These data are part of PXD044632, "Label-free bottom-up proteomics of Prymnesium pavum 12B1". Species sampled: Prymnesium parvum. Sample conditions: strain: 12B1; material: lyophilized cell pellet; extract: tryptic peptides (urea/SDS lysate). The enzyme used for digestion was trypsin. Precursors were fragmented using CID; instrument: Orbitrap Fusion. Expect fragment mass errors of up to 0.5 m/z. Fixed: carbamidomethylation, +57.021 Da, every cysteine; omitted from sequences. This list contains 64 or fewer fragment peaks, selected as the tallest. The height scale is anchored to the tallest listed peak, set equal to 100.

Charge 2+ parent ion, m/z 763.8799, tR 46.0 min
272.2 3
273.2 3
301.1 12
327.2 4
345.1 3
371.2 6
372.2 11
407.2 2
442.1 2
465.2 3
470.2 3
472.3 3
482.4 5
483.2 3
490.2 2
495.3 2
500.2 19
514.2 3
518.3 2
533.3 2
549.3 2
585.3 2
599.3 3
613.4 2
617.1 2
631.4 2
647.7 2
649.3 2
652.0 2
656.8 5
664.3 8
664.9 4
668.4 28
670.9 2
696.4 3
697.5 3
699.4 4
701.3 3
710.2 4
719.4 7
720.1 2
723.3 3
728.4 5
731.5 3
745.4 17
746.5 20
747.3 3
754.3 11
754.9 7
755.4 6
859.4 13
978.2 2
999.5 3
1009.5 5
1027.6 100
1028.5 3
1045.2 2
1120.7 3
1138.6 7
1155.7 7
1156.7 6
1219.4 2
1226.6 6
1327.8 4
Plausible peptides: {"SNVAQPFDPTVSHK": 0.99}
Modified residues: none
Elemental formula: C67H103N19O22
Mass error: -4.8 ppm
Cleavages seen: 6 of 13
Protein: alpha-galactosidase (AB1Y20_004529, A0AB34IWG7)
Protein positions: 53-66
Precursor neutral mass: 1525.745 Da
Order not fixed by the main ion series: S1-V3, P6-D8, P9-T10, S12-K14
Peak assignments:
- y_9, 1027.6
- y_6, 668.4
- b_5, 500.2
- b_8, 859.4
- b_3, 301.1
- b_4, 372.2
- precursor-H2O++, 754.9
- y_10, 1155.7
- y_3, 371.2
- b_5-H2O, 482.4
- y_9-H2O, 1009.5
- y_9 isotope, 1028.5
- a_3, 273.2
- a_5, 472.3
- y_4, 470.2